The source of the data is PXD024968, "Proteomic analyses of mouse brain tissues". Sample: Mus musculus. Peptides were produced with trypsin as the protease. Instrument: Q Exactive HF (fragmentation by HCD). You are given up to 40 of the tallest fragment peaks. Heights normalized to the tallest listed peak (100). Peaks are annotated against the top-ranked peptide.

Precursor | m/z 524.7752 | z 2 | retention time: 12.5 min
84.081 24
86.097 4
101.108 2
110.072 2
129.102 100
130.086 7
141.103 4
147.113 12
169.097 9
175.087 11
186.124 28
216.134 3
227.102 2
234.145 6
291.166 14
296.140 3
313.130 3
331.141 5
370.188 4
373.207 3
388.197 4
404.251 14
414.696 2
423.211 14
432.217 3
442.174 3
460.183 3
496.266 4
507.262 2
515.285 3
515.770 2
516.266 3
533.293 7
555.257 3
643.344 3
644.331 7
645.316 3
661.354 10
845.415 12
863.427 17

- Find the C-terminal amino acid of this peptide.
  Lysine, written K.

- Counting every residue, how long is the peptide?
  A total of 9 residues.

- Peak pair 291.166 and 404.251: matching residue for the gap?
  Gap of 113.085 observed, consistent with residue mass 113.084 for leucine or isoleucine (L/I).

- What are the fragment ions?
  147.113 is y1 +K; 234.145 is y2 +S; 291.166 is y3 +G; 404.251 is y4 +L; 533.293 is y5 +E; 661.354 is y6 +Q; 863.427 is y7 +W(ox); 432.217 is y7^2+; 496.266 is y8^2+ +K; 186.124 is b2 +GK; 388.197 is b3 +W(ox); 129.102 is y1-H2O; 130.086 is y1-NH3; 216.134 is y2-H2O; 515.285 is y5-H2O; 643.344 is y6-H2O; 644.331 is y6-NH3; 845.415 is y7-H2O; 423.211 is y7-H2O^2+; 169.097 is b2-NH3; 370.188 is b3-H2O; 515.770 is prec-H2O^2+; 331.141 is internal-W(ox)Q; 442.174 is internal-W(ox)QE-H2O; 460.183 is internal-W(ox)QE; 84.081 is immonium K-NH3; 86.097 is immonium L/I; 101.108 is immonium K

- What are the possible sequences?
  GKW(ox)QELGSK
Chance of being right: 0.90

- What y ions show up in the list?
  y1, y2, y3, y4, y5, y6, y7 and y8.

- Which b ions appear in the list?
  b2 and b3.